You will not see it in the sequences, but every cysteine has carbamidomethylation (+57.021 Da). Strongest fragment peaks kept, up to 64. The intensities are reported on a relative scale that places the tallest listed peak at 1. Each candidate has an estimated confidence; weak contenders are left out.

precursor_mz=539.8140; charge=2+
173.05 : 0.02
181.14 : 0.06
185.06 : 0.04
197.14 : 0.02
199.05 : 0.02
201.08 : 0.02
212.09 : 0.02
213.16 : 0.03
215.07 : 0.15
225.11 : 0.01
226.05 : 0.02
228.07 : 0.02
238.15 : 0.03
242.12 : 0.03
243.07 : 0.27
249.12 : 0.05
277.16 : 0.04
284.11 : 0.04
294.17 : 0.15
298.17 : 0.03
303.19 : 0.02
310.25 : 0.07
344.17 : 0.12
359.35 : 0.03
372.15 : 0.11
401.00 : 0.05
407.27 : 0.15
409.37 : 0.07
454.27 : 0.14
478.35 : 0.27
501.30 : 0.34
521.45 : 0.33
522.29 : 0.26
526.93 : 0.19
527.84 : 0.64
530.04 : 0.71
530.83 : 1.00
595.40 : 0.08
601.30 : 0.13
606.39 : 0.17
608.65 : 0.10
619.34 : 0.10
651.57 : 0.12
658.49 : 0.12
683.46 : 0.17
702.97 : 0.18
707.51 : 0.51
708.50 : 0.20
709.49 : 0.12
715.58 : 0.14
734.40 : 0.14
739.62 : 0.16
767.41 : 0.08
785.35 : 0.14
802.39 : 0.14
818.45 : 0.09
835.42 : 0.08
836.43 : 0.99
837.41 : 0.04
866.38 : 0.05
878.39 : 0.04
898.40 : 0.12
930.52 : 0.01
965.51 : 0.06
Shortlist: {"LEETQALLR[+6.0201]": "99%"}
Modifications: a heavy SILAC label on R9
Calculated monoisotopic mass: 1077.6126 Da
Error: +0.8 ppm
Matched intensity: 49%
Protein: Dynactin subunit 1 (DCTN1, Q14203)
Location: 998-1006
Neutral mass: 1077.613 Da
Annotation: y1 = 181.14, y2 = 294.17, y3 = 407.27, y4 = 478.35, y5 = 606.39, y6 = 707.51, y7 = 836.43, y8 = 965.51, b2 = 243.07, b3 = 372.15, b5 = 601.30, b7 = 785.35, b8 = 898.40, y2-NH3 = 277.16, y7-H2O = 818.45, b2-H2O = 225.11, b2-NH3 = 226.05, b7-H2O = 767.41, a2 = 215.07, a3 = 344.17, parent-H2O(2+) = 530.83, y6+i = 708.50, y7+i = 837.41

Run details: Organism: Homo sapiens. The study searches for cellular proteins that bind the interferon-induced antiviral protein MX2 in human 293T cells. Tagged MX2, MX1, the MX2 R11-13A mutant, GFP or GFP fused to the MX2 amino-terminal domain, or empty vector were over-expressed in cells labelled by 3-plex SILAC, affinity purified, pooled and compared by binding protein ratios. Experimental condition: strain: 293T; material: cell lysate; extract: streptavidin affinity purification. Digestion: trypsin. Data were collected on LTQ Orbitrap Velos. Fragments were measured at unit resolution, so match them within 0.5 m/z.